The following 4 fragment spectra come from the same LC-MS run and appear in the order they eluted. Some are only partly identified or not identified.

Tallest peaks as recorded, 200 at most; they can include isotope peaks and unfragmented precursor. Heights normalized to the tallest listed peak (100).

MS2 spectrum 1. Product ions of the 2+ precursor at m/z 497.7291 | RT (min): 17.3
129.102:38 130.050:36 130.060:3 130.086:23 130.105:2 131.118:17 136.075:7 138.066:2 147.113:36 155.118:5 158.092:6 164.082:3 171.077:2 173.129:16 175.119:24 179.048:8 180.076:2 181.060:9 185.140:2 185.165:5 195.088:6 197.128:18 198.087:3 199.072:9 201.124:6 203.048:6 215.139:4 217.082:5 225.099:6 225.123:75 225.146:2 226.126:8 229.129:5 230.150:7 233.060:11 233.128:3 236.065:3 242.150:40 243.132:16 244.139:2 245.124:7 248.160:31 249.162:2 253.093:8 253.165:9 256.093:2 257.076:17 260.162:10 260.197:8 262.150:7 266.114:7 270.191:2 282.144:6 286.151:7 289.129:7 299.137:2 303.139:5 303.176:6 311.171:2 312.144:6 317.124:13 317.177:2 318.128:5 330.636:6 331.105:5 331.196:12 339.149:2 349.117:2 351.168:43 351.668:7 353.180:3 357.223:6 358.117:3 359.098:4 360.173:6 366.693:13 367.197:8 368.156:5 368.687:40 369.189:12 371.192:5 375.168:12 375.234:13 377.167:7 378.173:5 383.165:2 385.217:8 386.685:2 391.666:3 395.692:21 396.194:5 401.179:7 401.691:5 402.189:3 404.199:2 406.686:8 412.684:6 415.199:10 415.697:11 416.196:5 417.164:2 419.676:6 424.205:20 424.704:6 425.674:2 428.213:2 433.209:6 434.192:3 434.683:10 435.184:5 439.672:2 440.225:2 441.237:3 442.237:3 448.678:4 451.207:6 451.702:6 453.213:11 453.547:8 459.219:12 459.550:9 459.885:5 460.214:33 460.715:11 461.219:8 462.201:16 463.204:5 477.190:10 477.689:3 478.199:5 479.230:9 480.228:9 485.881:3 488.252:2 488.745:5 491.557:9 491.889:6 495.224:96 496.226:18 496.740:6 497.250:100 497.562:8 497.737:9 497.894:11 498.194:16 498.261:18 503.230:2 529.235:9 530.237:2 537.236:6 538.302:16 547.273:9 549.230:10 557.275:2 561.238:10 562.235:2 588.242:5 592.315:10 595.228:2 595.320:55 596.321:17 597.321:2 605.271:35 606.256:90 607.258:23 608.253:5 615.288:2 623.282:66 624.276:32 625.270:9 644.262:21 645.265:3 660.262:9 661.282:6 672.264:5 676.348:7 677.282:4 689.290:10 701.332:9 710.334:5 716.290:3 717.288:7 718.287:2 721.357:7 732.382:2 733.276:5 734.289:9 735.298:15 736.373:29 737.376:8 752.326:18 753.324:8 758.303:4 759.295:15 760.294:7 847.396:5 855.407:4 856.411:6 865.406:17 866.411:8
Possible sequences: not identified

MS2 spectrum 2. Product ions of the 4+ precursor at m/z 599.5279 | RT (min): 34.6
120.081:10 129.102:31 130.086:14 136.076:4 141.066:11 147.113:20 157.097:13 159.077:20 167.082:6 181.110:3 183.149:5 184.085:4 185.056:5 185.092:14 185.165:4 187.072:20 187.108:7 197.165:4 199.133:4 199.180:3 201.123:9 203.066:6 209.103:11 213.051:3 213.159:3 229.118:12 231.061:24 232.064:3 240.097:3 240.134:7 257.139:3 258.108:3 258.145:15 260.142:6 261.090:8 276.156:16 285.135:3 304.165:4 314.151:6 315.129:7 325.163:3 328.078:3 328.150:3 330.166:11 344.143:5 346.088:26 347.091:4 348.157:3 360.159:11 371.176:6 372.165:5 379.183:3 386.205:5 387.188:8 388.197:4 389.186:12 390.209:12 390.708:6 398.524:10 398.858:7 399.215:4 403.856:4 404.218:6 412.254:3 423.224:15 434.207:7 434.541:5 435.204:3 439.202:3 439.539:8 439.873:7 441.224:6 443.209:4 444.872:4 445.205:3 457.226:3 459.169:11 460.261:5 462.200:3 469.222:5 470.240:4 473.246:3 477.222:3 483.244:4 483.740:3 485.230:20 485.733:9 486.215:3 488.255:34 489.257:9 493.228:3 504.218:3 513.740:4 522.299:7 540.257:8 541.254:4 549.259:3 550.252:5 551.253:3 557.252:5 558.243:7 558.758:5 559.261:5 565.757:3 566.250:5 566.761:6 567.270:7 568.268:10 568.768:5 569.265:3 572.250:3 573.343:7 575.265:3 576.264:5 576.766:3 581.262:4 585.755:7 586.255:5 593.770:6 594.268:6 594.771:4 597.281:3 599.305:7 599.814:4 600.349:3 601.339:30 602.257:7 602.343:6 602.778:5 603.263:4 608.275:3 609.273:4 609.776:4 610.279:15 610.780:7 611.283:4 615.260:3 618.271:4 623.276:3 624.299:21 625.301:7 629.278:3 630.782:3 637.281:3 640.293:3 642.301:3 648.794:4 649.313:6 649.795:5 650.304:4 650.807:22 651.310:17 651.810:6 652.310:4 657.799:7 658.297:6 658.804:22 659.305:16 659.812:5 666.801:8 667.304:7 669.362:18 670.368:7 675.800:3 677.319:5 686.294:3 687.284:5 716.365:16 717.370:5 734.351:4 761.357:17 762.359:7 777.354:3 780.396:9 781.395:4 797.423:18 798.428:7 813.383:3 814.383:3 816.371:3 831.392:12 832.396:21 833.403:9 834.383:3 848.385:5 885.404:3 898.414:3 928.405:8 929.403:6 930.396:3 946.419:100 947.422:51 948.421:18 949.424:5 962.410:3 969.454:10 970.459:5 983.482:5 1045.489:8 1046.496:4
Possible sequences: unidentified

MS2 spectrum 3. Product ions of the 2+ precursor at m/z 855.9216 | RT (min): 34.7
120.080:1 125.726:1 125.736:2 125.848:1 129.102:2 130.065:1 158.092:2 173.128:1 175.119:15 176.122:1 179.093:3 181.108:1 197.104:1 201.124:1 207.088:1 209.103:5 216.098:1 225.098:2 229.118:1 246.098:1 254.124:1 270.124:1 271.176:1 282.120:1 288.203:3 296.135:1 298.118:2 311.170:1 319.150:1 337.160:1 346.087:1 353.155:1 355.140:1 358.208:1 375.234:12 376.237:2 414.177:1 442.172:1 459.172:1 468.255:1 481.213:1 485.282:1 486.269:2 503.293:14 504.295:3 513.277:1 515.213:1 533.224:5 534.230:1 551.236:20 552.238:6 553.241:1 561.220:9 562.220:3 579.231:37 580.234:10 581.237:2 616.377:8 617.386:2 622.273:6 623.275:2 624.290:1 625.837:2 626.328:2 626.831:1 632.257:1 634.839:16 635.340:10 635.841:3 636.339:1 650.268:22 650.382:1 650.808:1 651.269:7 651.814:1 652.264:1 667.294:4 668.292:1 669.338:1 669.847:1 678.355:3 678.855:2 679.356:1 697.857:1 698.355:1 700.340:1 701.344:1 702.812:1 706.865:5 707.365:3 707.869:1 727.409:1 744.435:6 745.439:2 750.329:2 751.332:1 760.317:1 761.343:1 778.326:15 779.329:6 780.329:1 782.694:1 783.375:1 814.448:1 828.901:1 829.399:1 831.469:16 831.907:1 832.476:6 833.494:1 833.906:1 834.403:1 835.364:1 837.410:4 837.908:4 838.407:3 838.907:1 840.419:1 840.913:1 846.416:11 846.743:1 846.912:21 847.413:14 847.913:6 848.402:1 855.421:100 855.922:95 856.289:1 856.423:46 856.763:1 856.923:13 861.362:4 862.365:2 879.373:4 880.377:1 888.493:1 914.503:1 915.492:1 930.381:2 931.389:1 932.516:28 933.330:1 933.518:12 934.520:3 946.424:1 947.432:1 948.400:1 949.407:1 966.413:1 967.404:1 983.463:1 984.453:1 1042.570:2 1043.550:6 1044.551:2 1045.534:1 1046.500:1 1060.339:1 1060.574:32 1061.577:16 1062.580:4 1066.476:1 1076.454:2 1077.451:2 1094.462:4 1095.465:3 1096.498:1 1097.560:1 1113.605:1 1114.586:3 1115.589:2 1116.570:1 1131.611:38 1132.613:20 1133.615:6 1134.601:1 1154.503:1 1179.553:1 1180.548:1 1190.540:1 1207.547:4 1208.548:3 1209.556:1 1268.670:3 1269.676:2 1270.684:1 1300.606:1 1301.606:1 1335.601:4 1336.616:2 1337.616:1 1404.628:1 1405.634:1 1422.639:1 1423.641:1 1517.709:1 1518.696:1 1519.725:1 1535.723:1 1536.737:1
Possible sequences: unknown

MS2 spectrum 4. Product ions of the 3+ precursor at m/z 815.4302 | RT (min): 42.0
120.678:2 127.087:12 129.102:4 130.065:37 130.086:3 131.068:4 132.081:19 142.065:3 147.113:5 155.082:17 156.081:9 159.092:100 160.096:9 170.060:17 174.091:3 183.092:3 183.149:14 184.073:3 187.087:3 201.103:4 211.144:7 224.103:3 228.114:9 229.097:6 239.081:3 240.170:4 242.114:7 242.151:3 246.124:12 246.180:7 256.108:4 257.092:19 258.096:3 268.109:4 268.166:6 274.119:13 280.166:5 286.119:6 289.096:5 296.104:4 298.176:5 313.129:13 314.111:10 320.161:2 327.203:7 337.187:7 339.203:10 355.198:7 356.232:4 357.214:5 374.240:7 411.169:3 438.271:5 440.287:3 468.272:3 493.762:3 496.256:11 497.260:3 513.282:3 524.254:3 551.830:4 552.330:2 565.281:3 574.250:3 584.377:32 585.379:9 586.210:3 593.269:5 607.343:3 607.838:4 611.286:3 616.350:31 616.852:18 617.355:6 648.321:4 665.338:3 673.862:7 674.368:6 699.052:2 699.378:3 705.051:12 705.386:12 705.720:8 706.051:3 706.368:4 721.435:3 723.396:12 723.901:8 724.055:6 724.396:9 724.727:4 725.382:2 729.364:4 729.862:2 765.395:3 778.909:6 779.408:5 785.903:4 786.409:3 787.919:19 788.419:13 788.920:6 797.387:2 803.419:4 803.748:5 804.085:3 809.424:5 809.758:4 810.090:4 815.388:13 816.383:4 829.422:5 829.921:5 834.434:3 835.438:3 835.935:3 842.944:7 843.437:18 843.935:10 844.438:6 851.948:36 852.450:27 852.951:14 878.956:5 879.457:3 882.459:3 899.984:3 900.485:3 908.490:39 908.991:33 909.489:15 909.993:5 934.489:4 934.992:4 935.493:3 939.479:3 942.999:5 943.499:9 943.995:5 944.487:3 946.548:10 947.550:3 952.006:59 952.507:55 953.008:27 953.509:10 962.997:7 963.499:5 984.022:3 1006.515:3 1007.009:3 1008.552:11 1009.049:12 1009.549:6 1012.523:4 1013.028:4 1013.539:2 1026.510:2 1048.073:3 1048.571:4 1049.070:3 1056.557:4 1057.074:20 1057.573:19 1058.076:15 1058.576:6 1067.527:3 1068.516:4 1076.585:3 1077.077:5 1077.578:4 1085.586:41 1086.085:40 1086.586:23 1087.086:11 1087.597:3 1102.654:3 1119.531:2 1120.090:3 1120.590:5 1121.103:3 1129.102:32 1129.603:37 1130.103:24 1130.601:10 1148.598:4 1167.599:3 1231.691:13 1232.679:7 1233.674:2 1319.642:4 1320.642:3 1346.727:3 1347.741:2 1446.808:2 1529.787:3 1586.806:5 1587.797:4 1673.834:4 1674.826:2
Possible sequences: unassigned

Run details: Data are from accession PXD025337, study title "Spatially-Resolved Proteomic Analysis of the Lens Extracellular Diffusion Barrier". Sample source (organism): Bos taurus. Recorded for this sample: material: lens cortex (laser capture microdissected). The peptides come from proteins digested with trypsin. Fragmentation: HCD; instrument: Q Exactive Plus.